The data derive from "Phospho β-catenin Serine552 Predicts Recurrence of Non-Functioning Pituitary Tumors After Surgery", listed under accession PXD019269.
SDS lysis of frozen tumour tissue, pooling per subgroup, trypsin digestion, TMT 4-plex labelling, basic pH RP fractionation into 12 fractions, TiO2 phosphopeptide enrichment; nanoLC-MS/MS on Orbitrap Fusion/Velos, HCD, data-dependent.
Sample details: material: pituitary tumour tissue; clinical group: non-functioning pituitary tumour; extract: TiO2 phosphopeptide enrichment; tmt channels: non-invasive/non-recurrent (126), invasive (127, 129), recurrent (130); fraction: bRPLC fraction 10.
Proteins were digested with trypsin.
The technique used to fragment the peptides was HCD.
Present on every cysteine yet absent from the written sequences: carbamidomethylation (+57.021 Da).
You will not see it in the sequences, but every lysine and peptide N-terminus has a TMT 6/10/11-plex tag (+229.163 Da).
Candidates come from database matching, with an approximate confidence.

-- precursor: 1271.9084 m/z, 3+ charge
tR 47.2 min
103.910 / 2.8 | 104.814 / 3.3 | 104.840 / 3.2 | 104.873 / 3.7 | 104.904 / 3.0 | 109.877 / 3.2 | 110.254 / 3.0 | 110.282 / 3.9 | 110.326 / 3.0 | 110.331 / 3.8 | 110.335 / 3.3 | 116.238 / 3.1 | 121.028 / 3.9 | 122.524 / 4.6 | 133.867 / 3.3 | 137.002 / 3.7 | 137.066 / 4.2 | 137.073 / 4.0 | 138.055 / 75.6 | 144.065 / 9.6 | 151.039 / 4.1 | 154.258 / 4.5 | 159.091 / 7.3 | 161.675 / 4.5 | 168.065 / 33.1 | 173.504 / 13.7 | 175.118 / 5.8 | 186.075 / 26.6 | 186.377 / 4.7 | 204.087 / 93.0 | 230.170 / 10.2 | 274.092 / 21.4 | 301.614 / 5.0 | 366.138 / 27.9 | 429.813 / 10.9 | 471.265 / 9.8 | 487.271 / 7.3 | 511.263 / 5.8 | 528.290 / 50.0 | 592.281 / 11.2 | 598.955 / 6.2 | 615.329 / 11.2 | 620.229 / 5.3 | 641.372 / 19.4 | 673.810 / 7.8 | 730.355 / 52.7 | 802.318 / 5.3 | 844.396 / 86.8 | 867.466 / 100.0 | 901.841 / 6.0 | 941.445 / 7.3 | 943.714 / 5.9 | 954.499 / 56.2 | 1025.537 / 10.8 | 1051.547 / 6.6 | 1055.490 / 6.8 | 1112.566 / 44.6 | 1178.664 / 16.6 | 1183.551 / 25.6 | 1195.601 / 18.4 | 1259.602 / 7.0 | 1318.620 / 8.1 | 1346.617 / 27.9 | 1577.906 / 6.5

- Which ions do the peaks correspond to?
  y1 = 175.118, y4 = 471.265, y5 = 528.290, y6 = 641.372, y8 = 867.466, y9 = 954.499, y10 = 1025.537, y11 = 1112.566, y12 = 1259.602, b3 = 487.271, b4 = 615.329, b5 = 730.355, b6 = 844.396, b7 = 941.445, b8 = 1055.490, b9 = 1183.551, b10 = 1346.617, y5-NH3 = 511.263, y12-CH4SO = 1195.601, a10 = 1318.620, imm(W) = 159.091, tag ion = 230.170

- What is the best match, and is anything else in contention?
  GAEQDNPNQYSWGENYAGSSGLM[+15.9949]SASPELGPAQR
ID confidence: 99%